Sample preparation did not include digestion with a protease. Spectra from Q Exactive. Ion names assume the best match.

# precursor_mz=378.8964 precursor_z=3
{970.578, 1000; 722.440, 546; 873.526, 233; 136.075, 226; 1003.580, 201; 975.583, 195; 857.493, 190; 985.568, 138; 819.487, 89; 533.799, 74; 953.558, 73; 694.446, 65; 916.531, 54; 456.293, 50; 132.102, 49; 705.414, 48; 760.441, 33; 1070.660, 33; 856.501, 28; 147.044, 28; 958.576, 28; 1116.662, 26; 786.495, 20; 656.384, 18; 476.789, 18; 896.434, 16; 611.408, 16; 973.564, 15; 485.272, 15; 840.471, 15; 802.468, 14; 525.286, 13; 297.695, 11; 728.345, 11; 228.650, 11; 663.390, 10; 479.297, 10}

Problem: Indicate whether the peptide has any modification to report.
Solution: No.

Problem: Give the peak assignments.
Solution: y1 = 132.102, b5^2 = 297.695, b6 = 722.440, b7 = 819.487, b8 = 916.531, b9 = 1003.580, b6-NH3 = 705.414, b7-NH3 = 802.468, b9-H2O = 985.568, a6 = 694.446, a9 = 975.583, PRLAQP internal = 663.390

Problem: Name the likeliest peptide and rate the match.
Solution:
- RPRLAQPPSL, 0.99

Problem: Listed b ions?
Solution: b5, b6, b7, b8 and b9.

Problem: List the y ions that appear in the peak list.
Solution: y1.

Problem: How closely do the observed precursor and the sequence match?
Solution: +0.4 ppm, based on a calculated m/z of 378.8963.

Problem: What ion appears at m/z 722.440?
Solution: Peak m/z 722.440 -> b6: the first 6 residues (RPRLAQ), charge 1+.